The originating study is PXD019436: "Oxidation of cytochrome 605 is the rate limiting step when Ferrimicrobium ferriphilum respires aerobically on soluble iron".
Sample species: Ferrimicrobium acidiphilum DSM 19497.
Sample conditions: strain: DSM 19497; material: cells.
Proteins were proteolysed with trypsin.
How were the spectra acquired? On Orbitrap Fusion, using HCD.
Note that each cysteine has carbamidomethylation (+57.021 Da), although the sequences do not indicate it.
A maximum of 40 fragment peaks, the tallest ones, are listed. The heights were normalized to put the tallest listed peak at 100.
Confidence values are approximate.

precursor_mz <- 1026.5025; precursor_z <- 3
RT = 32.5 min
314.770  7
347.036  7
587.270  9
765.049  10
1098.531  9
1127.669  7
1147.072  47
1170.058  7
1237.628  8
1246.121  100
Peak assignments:
m/z 1098.531: y20++
m/z 1147.072: y21++ +P
m/z 1246.121: y23++ +PT
m/z 587.270: b5
m/z 1237.628: y23-NH3++
Possible sequences:
* TVEEQPTPPTAPVAEEESSEEELARPVR | weak, 60%
Precursor neutral mass: 3076.486 Da